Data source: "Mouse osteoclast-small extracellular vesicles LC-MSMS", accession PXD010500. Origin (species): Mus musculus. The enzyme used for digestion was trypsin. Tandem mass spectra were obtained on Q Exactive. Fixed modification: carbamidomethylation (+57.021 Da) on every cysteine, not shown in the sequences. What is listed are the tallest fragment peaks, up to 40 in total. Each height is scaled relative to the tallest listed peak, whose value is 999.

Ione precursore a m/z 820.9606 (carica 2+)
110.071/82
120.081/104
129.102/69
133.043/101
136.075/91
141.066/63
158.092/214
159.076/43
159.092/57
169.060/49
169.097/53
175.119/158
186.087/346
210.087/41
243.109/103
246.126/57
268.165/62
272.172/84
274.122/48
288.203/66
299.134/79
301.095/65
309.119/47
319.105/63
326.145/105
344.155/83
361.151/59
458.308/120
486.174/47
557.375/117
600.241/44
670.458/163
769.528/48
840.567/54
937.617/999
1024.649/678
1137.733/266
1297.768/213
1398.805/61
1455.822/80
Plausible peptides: {"NAGTCLSPAVIVGLLR": 0.99}
Precursor mass error: -0.8 ppm; Cleavages seen: 13 of 15; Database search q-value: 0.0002; Protein match: D-3-phosphoglycerate dehydrogenase (Phgdh, Q61753); Position in protein: 365-380; Taxon: Mus musculus
Fragment assignments: y1 = 175.119, y2 = 288.203, y4 = 458.308, y5 = 557.375, y6 = 670.458, y7 = 769.528, y8 = 840.567, y9 = 937.617, y10 = 1024.649, y11 = 1137.733, y12 = 1297.768, y13 = 1398.805, y14 = 1455.822, b2 = 186.087, b3 = 243.109, b4 = 344.155, b2-NH3 = 169.060, b4-H2O = 326.145, b5-H2O = 486.174, b6-NH3 = 600.241, a2 = 158.092, int GT-H2O = 141.066, int GT = 159.076, int PA = 169.097, int CL-CO = 246.126, int PAV = 268.165, int CL = 274.122, int GTC-H2O = 301.095, int GTC = 319.105, int CLS = 361.151, imm(C(cam)) = 133.043